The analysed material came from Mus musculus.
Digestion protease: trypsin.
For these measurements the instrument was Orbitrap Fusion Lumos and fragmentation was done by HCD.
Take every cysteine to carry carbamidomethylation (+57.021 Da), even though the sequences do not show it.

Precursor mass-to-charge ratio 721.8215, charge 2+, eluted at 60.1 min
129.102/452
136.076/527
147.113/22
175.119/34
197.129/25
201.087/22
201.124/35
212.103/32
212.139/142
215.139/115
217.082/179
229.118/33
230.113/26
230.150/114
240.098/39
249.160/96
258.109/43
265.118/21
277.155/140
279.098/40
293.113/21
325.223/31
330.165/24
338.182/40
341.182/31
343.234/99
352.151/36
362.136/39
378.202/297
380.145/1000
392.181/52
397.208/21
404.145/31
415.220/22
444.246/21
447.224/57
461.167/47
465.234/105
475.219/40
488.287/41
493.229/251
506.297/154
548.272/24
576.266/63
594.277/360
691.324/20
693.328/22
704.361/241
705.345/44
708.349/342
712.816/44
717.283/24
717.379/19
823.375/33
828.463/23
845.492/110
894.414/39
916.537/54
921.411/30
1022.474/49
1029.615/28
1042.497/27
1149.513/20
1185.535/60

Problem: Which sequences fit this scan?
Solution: QEYGAADPGFTMR
Conf.: 0.99
Other contenders: none

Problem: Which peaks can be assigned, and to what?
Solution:
136.076: imm(Y)
175.119: y1
230.113: a2
240.098: b2-H2O
258.109: b2
404.145: b3-NH3
461.167: b4-NH3
594.277: y5-NH3
691.324: y6-NH3
708.349: y6
712.816: prec-H2O^2+
717.283: b7-H2O
823.375: y7
894.414: y8
1022.474: y10
1185.535: y11

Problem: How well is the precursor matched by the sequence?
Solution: Against the calculated m/z of 721.8221, the error is -0.8 ppm.